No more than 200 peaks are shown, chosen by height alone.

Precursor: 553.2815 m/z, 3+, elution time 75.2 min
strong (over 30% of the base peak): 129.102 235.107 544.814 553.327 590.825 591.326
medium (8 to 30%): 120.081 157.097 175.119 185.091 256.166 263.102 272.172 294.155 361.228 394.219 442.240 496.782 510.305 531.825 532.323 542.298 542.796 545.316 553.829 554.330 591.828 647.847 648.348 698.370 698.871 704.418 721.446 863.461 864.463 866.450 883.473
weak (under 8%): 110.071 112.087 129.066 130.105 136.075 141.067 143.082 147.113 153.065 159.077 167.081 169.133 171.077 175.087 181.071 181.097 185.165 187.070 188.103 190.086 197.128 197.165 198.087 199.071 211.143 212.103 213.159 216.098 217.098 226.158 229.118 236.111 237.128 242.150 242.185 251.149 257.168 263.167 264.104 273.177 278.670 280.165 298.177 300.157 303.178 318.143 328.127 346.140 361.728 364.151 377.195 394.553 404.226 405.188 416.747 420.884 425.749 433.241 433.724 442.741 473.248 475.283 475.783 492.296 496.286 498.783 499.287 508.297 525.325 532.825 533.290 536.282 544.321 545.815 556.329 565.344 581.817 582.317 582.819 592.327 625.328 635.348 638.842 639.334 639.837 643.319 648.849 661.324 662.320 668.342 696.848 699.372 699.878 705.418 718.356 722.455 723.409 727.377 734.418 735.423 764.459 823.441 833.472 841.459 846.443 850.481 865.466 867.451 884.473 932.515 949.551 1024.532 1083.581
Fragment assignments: y1 (175.12); y2 (272.17); y4 (556.33); y4²⁺ (278.67); y7 (883.47); y7²⁺ (442.24); y8²⁺ (498.78); y9 (1083.58); y9²⁺ (542.30); y10²⁺ (590.83); y11²⁺ (647.85); y12²⁺ (698.37); b2 (263.10); b3 (364.15); y5-NH3 (668.34); y7-NH3 (866.45); y7-NH3²⁺ (433.72); y9-H2O²⁺ (533.29); y10-H2O²⁺ (581.82); y10-NH3²⁺ (582.32); y11-H2O²⁺ (638.84); y11-NH3²⁺ (639.33); b3-H2O (346.14); a2 (235.11); internal PS-CO (157.10); internal PS-H2O (167.08); internal PS (185.09); internal TN-CO (188.10); internal TN-H2O (198.09); internal LP (211.14); internal NP (212.10); internal TN (216.10); internal PSL-H2O (280.17); internal PSL (298.18); immonium R-NH3 (112.09); immonium F (120.08); a2+i (236.11); b2+i (264.10); y2+i (273.18); y7²⁺+i (442.74); y8²⁺+i (499.29); y9²⁺+i (542.80); y10-NH3²⁺+i (582.82); y10²⁺+i (591.33); y10²⁺+2i (591.83); y10²⁺+3i (592.33); y11-NH3²⁺+i (639.84); y11²⁺+i (648.35); y11²⁺+2i (648.85); y12²⁺+i (698.87); y12²⁺+2i (699.37); y12²⁺+3i (699.88); y7-NH3+i (867.45); y7+i (884.47)
ID: DFTNPSLPTEQRPR
Confidence: secure
Close rivals: n/a
Monoisotopic mass: 1656.8220 Da; Precursor mass error: +0.4 ppm; Share of listed intensity explained: 49%; Backbone bonds with an ion: 9 of 13; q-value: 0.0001; Neutral mass: 1656.823 Da; Residues whose order the peaks leave open: D1-F2, P8-E10, Q11-R12

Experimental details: Digestion protease: trypsin. The peptides were measured on Q Exactive.